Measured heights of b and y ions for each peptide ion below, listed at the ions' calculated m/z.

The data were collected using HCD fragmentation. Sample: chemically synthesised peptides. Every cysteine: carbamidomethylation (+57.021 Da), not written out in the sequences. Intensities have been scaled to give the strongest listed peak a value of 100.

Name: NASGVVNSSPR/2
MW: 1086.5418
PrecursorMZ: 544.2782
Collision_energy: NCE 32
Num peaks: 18
175.119 2 y1
186.087 60 b2
272.172 8 y2
273.119 8 b3
330.141 9 b4
330.177 2 y6^2
359.204 8 y3
429.209 9 b5
446.236 16 y4
451.738 1 y9^2
528.278 2 b6
560.279 49 y5
642.321 4 b7
659.347 88 y6
758.416 14 y7
815.437 64 y8
902.469 100 y9
973.506 3 y10

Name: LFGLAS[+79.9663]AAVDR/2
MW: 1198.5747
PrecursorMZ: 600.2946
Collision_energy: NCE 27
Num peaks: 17
175.119 13 y1
261.160 52 b2
290.146 15 y2
318.181 62 b3
385.166 6 y7^2
389.214 21 y3
431.265 9 b4
441.708 6 y8^2
460.251 18 y4
470.218 18 y9^2
502.302 5 b5
531.289 12 y5
543.753 45 y10^2
698.287 30 y6
769.324 34 y7
882.408 11 y8
939.430 100 y9

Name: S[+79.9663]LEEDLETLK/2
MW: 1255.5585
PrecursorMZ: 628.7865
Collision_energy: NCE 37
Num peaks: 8
147.113 100 y1
260.197 46 y2
361.245 29 y3
490.287 13 y4
603.371 25 y5
718.398 31 y6
847.441 50 y7
976.483 32 y8

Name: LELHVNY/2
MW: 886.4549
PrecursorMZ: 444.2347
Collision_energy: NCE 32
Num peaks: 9
182.081 100 y1
243.134 50 b2
296.124 15 y2
493.277 58 b4
532.251 37 y4
592.345 41 b5
645.336 51 y5
706.388 41 b6
774.378 51 y6

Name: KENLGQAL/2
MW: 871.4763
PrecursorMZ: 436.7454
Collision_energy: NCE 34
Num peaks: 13
132.102 100 y1
203.139 49 y2
243.140 3 b4^2
258.145 6 b2
271.650 16 b5^2
335.680 3 b6^2
371.198 5 b7^2
372.188 17 b3
388.219 2 y4
485.272 19 b4
542.293 23 b5
670.352 33 b6
741.389 16 b7

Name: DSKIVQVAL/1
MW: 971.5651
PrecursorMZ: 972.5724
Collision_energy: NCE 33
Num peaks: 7
203.139 10 y2
331.161 61 b3
444.245 100 b4
543.314 76 b5
671.372 31 b6
770.441 27 b7
841.478 13 b8

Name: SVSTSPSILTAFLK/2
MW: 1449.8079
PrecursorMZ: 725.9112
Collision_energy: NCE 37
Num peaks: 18
147.113 16 y1
187.108 100 b2
260.197 19 y2
274.140 24 b3
375.187 2 b4
407.265 24 y3
478.302 29 y4
495.305 22 y9^2
538.821 1 y10^2
579.350 43 y5
589.345 1 y11^2
692.434 40 y6
805.518 15 y7
892.550 22 y8
989.603 60 y9
1076.635 18 y10
1177.683 7 y11
1264.715 16 y12